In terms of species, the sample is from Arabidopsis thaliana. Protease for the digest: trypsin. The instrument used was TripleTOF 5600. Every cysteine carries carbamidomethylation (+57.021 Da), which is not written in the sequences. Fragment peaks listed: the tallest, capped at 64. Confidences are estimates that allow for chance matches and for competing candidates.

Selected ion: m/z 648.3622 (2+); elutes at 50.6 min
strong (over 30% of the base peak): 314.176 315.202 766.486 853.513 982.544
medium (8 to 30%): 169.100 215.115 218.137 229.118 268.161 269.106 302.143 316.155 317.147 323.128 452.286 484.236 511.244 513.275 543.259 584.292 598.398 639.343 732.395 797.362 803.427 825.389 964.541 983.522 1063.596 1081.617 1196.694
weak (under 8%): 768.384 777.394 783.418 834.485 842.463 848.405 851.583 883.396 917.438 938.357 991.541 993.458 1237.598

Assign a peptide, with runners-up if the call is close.
VDVESPAVLAPAK [secure]

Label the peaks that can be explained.
229.12 → int. VE
314.18 → b3
315.20 → y3
452.29 → int. PAVLA
598.40 → y6
766.49 → y8
853.51 → y9
964.54 → y10-H2O
982.54 → y10
1063.60 → y11-H2O
1081.62 → y11

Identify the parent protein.
Remorin (DBP, O80837), residues 10 to 22.

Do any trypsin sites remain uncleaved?
No missed sites.

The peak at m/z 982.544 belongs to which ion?
The signal at m/z 982.544 is annotated y10: the last 10 residues (ESPAVLAPAK), charge 1+.